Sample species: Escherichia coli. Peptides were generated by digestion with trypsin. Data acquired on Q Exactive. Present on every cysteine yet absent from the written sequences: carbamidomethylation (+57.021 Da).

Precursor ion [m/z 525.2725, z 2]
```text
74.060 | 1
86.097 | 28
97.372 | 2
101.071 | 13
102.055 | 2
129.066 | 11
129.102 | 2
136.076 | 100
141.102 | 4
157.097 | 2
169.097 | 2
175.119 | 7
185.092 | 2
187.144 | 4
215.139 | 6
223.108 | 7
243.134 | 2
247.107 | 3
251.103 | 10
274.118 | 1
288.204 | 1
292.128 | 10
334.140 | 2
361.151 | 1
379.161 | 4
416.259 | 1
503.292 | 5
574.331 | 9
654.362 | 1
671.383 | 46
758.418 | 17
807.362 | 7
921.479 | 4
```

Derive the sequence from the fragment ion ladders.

The precursor appears at m/z 525.2725 with charge 2+; its neutral mass is 1048.530 Da.

Stepping through the y ions from the C-terminus, beginning from water plus a proton (19.018):
y1 175.119: +156.101 = R
y2 288.204: +113.085 = L/I
y3 416.259: +128.055 = Q
y4 503.292: +87.033 = S
y5 574.331: +71.039 = A
y6 671.383: +97.052 = P
y7 758.418: +87.035 = S
y8 921.479: +163.061 = Y
Last y -> MH+ (whole peptide): 128.06 = possibly Q, or A + G

From the N-terminus, the b series, with one proton (1.007) as its origin:
b ion 129.066: +128.059 = possibly Q, or A + G
b ion 292.128: +163.062 = Y
b ion 379.161: +87.033 = S

Putting the steps together: [128.059 Da]YSPASQLR. This is not a full sequence. Read L as L or I.

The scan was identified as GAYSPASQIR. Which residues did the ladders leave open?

Gap 128.059 -> GA (128.059)
Its calculated mass is 1048.530 Da, and the precursor gives 1048.530.

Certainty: 0.99
Peak labels:
ion	m/z
imm(L/I)	86.097
a2	101.071
b2	129.066
imm(Y)	136.076
int. PA-CO	141.102
int. SP-CO	157.097
int. PA	169.097
y1	175.119
int. SP	185.092
int. YS-CO	223.108
int. YS	251.103
b3-H2O	274.118
y2	288.204
b3	292.128
b4-H2O	361.151
b4	379.161
y3	416.259
y4	503.292
y5	574.331
y6-NH3	654.362
y6	671.383
y7	758.418
y8	921.479